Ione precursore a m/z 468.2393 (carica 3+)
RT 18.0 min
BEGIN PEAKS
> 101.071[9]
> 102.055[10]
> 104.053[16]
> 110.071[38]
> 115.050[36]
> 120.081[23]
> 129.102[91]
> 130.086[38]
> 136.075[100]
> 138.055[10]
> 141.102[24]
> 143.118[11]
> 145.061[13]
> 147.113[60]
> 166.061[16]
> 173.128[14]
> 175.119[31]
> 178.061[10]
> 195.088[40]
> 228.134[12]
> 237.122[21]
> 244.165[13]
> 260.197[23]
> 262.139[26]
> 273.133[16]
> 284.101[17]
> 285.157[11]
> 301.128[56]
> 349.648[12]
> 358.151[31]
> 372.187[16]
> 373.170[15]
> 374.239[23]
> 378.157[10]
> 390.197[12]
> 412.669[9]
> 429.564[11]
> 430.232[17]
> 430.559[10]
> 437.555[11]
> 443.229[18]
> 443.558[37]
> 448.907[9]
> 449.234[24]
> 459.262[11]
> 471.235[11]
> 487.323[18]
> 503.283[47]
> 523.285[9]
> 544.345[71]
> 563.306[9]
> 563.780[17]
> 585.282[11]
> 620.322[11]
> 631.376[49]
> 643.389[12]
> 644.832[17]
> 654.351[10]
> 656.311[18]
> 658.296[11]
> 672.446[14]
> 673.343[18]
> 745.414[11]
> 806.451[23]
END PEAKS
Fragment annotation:
mz,ion
147.113,y1
260.197,y2
374.239,y3
487.323,y4
244.165,y4++
544.345,y5
631.376,y6
745.414,y7
620.322,y10++
301.128,b2
658.296,b4
129.102,y1-H2O
130.086,y1-NH3
378.157,b5-NH3++
273.133,a2
285.157,int GLN
372.187,int NSGL
110.071,imm. H
136.075,imm. Y
Best hit: YHK[GG]DNSGLNLK (very high)
PTMs: a diglycine remnant of ubiquitin on K3
Monoisotopic mass: 1401.7001 Da
Matched intensity: 46%
Measured neutral mass: 1401.696 Da

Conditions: This sample is of Arabidopsis thaliana origin. Sample conditions: material: seedling; treatment: dexamethasone (DEX); dose: 10 uM; time: 6 h; medium: Murashige and Skoog medium; extract: ubiquitin remnant (K-ε-GG) peptide immunoprecipitation. Digestion: trypsin. Fragmentation: HCD; instrument: Q Exactive Plus.